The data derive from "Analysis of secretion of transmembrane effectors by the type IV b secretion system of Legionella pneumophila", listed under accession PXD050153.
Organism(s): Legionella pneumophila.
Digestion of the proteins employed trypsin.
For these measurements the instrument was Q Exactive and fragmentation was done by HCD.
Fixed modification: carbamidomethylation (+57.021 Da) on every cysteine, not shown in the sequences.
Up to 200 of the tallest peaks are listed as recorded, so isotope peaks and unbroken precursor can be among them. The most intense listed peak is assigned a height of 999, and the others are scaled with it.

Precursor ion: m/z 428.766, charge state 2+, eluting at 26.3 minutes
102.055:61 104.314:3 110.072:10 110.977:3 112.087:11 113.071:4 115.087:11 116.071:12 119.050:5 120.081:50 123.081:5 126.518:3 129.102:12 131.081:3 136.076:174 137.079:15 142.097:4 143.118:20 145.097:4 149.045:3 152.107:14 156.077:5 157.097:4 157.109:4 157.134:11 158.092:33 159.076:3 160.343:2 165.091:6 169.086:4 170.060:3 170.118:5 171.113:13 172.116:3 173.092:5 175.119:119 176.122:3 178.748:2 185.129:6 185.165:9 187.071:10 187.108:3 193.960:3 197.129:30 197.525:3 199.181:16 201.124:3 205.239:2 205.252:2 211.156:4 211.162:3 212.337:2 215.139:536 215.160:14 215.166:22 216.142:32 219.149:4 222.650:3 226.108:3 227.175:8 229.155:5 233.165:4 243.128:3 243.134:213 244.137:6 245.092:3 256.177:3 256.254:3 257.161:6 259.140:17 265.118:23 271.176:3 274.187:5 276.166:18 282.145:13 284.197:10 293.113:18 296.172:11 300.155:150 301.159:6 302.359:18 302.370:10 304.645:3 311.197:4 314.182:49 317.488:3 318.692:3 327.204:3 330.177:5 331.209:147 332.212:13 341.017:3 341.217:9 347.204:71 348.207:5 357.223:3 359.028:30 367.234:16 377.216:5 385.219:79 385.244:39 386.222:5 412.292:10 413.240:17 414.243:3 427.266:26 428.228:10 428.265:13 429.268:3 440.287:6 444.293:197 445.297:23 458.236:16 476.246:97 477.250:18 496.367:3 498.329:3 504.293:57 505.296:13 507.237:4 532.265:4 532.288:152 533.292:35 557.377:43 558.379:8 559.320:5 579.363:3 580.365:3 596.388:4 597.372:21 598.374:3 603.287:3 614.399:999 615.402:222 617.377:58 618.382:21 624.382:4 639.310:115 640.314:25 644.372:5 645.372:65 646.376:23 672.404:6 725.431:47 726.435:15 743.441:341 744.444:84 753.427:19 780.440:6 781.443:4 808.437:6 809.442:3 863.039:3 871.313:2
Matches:
1) LEGLIGVR - confident
Modified residues: none; Chemical formula: C38H69N11O11; Matched intensity: 68%; Bonds covered: 7 of 7; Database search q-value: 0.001; Measured neutral mass: 855.517 Da
Peak identities: 175.119 y1; 274.187 y2; 331.209 y3; 444.293 y4; 222.650 y4²⁺; 557.377 y5; 614.399 y6; 743.441 y7; 243.134 b2; 300.155 b3; 413.240 b4; 157.109 y1-H2O; 158.092 y1-NH3; 257.161 y2-NH3; 314.182 y3-NH3; 597.372 y6-NH3; 725.431 y7-H2O; 282.145 b3-H2O; 215.139 a2; 385.244 a4; 129.102 internal-GV-CO; 143.118 internal-GL-CO; 157.097 internal-GV; 159.076 internal-EG-CO; 171.113 internal-GL; 187.071 internal-EG; 199.181 internal-LI-CO; 227.175 internal-LI; 284.197 internal-GLI; 341.217 internal-GLIG; 102.055 immonium E; 112.087 immonium R-NH3; 172.116 internal-GL 13C; 176.122 y1 13C; 216.142 a2 13C; 244.137 b2 13C; 301.159 b3 13C; 332.212 y3 13C; 414.243 b4 13C; 445.297 y4 13C; 558.379 y5 13C; 598.374 y6-NH3 13C; 615.402 y6 13C; 726.435 y7-H2O 13C; 744.444 y7 13C
Looks chimeric with: RVEFIYEATR (3+), giving 256.177 b2; 276.166 y2; 347.204 y3; 385.219 b3; 476.246 y4; 532.288 b4; 639.310 y5; 645.372 b5; 808.437 b6